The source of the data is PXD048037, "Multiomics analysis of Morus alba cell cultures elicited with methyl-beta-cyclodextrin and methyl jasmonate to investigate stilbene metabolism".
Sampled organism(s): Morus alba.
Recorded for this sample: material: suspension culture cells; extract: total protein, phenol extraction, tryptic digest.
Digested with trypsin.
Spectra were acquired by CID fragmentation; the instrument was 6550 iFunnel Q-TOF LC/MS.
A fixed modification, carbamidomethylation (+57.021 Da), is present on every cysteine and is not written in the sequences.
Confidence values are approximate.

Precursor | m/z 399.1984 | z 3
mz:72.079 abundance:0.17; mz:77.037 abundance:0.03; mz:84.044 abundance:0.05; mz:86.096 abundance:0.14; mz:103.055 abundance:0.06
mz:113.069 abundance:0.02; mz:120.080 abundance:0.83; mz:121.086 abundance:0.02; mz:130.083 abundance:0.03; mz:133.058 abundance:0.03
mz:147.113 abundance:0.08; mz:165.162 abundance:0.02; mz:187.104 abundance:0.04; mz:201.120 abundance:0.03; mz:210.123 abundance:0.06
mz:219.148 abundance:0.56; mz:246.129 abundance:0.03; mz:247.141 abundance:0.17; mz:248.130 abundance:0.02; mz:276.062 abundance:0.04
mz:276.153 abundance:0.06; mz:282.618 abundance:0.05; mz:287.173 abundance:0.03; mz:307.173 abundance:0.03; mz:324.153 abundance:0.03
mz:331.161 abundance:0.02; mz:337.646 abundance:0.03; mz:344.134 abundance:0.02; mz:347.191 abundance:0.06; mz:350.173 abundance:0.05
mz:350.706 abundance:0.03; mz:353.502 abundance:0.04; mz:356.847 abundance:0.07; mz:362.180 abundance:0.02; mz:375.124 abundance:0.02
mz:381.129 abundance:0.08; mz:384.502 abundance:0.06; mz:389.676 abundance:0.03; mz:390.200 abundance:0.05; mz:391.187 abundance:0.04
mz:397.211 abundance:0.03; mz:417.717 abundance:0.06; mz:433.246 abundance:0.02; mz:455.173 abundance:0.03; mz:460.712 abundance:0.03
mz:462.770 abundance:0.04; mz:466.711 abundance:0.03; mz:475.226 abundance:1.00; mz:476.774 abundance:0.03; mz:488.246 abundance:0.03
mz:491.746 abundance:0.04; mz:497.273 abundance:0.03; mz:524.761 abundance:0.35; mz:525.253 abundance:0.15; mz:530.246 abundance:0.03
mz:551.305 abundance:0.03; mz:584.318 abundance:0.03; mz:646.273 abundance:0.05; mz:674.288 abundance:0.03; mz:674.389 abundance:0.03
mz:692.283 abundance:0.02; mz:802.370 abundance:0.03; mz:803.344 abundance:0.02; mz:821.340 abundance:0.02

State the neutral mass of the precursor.
Neutral mass = 3 × (m/z − 1.00728) = 1194.573 Da.

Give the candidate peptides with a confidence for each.
FVDCLREEK
Match probability: 98%

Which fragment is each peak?
- immonium V, 72.079
- immonium E-H2O, 84.044
- immonium L/I, 86.096
- immonium F, 120.080
- y1+, 147.113
- a2+, 219.148
- b2+, 247.141
- y2+, 276.153
- y8+++, 350.173
- y6++, 417.717
- b7++, 460.712
- y7-NH3++, 466.711
- y7++, 475.226
- y8++, 524.761
- y5+, 674.389